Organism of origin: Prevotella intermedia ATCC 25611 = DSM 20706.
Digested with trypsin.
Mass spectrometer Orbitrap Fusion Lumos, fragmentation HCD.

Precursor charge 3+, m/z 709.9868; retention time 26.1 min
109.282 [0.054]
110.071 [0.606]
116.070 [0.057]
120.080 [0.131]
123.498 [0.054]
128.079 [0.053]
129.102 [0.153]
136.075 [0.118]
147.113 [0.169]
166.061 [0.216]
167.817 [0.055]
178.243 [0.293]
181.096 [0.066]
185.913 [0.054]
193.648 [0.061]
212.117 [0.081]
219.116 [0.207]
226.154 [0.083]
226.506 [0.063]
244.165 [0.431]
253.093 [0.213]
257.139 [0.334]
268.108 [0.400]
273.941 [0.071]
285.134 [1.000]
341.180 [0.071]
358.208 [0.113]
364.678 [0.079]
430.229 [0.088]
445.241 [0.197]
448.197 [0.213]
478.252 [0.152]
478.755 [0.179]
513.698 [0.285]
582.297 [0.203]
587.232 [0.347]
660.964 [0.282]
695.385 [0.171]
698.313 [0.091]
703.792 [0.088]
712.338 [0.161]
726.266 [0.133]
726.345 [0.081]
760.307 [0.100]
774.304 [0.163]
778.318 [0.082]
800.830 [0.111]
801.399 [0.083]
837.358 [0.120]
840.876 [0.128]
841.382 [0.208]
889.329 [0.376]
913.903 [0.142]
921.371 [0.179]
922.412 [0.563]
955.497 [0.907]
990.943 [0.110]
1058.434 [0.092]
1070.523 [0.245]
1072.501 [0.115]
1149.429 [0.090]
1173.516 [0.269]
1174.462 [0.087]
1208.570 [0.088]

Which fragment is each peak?
ion	m/z
y1	147.113
y2	244.165
y3	358.208
y4	445.241
y5	582.297
y6	695.385
y8	955.497
y8^2	478.252
y9	1070.523
y12^2	726.345
y14^2	840.876
y15^2	922.412
y16^2	990.943
y16^3	660.964
b2	285.134
b3	448.197
b6	778.318
b7	921.371
b8	1058.434
b9^2	587.232
y1-H2O	129.102
y2-H2O	226.154
y3-NH3	341.180
y15-NH3^2	913.903
b6-H2O	760.307
a2	257.139
int(HD)	253.093
int(PYLHSN)	712.338
imm. H	110.071
imm. F	120.080
imm. Y	136.075
y8^2+i	478.755
y14^2+i	841.382

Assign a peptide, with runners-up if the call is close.
FHYDNTE(me)HDPYLHSNPK [probable, 90%]